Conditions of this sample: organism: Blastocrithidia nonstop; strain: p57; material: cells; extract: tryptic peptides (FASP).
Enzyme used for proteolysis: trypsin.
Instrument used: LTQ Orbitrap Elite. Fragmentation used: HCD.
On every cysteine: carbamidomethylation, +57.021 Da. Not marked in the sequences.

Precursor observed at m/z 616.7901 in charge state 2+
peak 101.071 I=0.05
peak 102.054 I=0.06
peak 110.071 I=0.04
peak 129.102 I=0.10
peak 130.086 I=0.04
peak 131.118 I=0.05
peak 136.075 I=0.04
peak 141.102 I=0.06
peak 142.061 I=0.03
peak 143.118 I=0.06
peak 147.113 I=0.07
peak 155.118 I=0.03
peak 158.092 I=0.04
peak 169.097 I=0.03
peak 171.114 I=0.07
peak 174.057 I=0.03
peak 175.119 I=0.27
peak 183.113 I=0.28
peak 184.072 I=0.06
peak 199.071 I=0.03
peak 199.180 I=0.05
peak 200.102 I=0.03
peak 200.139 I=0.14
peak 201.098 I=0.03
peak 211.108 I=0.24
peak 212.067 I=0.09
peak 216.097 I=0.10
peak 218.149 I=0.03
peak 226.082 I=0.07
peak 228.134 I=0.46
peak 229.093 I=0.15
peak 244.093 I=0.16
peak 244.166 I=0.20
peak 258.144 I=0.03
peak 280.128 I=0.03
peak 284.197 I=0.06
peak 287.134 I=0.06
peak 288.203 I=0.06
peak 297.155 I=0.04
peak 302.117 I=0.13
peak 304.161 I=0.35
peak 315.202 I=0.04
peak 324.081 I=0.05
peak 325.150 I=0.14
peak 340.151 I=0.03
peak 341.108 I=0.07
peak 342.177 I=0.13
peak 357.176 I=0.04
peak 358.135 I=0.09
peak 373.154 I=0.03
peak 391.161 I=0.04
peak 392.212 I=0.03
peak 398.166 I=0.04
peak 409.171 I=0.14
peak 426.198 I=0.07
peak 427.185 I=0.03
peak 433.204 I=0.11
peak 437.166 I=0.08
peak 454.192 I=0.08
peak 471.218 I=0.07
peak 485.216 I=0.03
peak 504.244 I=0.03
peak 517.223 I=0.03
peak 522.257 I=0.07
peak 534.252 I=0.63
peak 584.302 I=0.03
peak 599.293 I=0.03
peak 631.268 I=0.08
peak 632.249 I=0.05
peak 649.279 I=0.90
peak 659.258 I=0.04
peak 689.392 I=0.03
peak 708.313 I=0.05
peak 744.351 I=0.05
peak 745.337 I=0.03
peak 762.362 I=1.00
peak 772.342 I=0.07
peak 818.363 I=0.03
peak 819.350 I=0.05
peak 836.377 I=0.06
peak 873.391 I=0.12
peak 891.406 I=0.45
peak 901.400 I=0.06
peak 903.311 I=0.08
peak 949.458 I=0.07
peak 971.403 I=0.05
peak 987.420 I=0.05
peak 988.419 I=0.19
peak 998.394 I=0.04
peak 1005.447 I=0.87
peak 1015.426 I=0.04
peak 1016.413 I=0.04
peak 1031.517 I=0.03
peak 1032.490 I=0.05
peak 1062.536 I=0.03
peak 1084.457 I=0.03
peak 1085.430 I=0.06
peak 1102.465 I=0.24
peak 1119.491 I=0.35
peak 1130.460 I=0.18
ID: LNNELDTEER, probability 99%
Mods: none | Molecular formula: C49H81N15O22 | Calculated monoisotopic mass: 1231.5681 Da | Mass error: -2.0 ppm | Share of listed intensity explained: 68% | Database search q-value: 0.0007
Fragment assignments: 762.362 y6, 649.279 y5, 1005.447 y8, 534.252 y4, 228.134 b2, 891.406 y7, 304.161 y2, 1119.491 y9, 175.119 y1, 1102.465 y9-NH3, 211.108 b2-NH3, 988.419 y8-NH3, 244.093 int. NE, 229.093 int. NN, 200.139 a2, 325.150 b3-NH3, 342.177 b3, 873.391 y7-H2O, 433.204 y3, 216.097 int. NE-CO, 358.135 int. NNE, 631.268 y5-H2O, 454.192 b4-NH3, 226.082 int. NE-H2O, 471.218 b4, 102.054 immonium E, 287.134 y2-NH3, 632.249 y5-NH3, 744.351 y6-H2O, 158.092 y1-NH3, 357.176 int. NEL, 201.098 int. NN-CO, 745.337 y6-NH3, 584.302 b5, 517.223 y4-NH3